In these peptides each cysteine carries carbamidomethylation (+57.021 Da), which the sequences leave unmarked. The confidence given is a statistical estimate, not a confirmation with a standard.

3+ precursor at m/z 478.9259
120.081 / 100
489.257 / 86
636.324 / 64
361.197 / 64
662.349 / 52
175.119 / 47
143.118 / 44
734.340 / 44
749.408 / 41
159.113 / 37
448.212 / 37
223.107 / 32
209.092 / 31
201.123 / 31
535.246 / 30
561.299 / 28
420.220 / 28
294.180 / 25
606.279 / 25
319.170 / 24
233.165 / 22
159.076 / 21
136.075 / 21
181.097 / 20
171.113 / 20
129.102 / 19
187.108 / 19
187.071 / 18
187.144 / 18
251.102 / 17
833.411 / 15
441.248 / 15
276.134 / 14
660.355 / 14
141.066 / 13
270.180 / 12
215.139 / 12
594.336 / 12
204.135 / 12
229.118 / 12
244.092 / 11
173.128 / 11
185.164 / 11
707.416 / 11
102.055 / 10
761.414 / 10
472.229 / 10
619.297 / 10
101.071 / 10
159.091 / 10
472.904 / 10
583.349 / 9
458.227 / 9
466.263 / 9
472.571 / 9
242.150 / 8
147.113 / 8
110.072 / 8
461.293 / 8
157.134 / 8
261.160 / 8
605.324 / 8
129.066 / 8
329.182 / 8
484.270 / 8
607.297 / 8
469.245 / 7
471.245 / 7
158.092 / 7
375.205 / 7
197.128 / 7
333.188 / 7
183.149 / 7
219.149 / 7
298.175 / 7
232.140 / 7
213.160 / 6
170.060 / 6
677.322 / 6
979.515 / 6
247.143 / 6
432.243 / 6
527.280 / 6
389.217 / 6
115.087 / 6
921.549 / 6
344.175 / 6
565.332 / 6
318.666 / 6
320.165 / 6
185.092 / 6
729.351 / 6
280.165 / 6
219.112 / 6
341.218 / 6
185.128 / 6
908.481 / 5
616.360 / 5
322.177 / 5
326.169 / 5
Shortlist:
1. GEGIVAFVTLESGR, probability 99%
Mods: none; Molecular formula: C63H103N17O21; Theoretical neutral mass: 1433.7514 Da; Share of listed intensity explained: 25%; Bond coverage: 11 of 13; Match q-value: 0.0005; Precursor neutral mass: 1433.756 Da
Peak identities: 175.12 y1, 232.14 y2, 319.17 y3, 448.21 y4, 561.30 y5, 662.35 y6, 761.41 y7, 908.48 y8, 979.52 y9, 187.07 b2, 244.09 b3, 527.28 b6, 158.09 y1-NH3, 159.08 a2, 270.18 internal GIV, 341.22 internal GIVA, 102.06 imm(E), 120.08 imm(F)

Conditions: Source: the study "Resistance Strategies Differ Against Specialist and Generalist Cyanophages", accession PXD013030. Sample details: organism: Synechococcus; treatment: cyanophage infection. Digestion protease: trypsin. Spectra from Q Exactive, fragmentation method HCD.